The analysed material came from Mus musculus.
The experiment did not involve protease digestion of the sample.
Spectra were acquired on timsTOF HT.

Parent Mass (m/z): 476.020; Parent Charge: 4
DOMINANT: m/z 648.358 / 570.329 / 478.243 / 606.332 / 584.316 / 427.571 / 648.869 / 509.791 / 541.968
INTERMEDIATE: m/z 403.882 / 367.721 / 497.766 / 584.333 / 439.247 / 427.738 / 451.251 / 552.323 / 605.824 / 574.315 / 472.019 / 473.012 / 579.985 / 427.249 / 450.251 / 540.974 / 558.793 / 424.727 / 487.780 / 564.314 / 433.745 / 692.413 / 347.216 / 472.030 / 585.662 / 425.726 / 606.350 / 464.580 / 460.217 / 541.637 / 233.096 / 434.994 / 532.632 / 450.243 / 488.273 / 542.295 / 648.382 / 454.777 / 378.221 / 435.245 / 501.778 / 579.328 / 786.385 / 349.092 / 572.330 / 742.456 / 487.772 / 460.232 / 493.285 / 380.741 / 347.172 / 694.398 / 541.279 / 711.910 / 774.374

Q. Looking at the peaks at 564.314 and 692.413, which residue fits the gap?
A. Subtraction gives 128.099, which matches the residue mass of lysine (K) (128.095).

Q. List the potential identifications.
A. ARSYKKMESKKRELF
Estimated confidence: high

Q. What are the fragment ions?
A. y4 at 564.314; y5 at 692.413; y9²⁺ at 584.316; y10²⁺ at 648.358; b4 at 478.243; b5 at 606.332; b6²⁺ at 367.721; b8²⁺ at 497.766; b9²⁺ at 541.279; b10³⁺ at 403.882; b13³⁺ at 541.637; b14³⁺ at 579.328; y8-H2O²⁺ at 509.791; b4-H2O at 460.232; b7-NH3²⁺ at 424.727; a4 at 450.251

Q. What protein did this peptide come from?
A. Thiol S-methyltransferase TMT1B (Tmt1b, Q9DD20), residues 45 to 59.

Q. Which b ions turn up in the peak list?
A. b4, b5, b6, b8, b9, b10, b13 and b14.

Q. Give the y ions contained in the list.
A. y4, y5, y9 and y10.